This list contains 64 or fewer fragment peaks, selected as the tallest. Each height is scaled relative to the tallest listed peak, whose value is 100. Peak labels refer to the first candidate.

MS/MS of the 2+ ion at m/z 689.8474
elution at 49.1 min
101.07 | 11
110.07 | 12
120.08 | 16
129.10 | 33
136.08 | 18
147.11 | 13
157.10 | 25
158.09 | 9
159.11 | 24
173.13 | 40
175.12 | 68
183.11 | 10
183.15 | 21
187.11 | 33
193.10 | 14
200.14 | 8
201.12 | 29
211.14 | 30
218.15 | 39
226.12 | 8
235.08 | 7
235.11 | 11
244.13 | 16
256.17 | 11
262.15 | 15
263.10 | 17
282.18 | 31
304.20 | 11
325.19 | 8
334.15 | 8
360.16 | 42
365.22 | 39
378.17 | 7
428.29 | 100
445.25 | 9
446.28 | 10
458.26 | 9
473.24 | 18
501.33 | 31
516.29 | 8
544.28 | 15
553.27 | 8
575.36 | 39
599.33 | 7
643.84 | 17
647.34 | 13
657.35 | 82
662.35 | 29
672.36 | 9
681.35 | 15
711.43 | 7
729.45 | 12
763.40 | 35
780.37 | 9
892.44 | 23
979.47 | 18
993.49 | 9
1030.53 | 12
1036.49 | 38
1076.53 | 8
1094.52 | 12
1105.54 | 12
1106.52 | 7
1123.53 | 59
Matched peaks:
129.10: a(2)
157.10: b(2)
158.09: y(1)-NH3
175.12: y(1)
226.12: GVS-H2O internal
244.13: GVS internal
256.17: b(3)
262.15: y(2)
325.19: b(4)-H2O
446.28: y(4)
553.27: y(11)-H2O^2
662.35: y(6)
763.40: y(7)
892.44: y(8)
979.47: y(9)
1036.49: y(10)
1123.53: y(11)
Match: VGVSGSETSEALSR
Confidence: 99%
Lower-ranked matches: n/a
Chemical formula: C55H95N17O24
Error: +4.8 ppm
Share of listed intensity explained: 30%
Bonds covered: 10 of 13
Protein's organism: Homo sapiens
Observed mass: 1377.680 Da

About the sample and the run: The sample material stems from Homo sapiens. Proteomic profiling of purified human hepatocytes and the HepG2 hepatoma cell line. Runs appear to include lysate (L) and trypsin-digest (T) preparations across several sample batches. Experimental condition: method: Q Exactive, LC-MS/MS. Note that fragmentation was by HCD.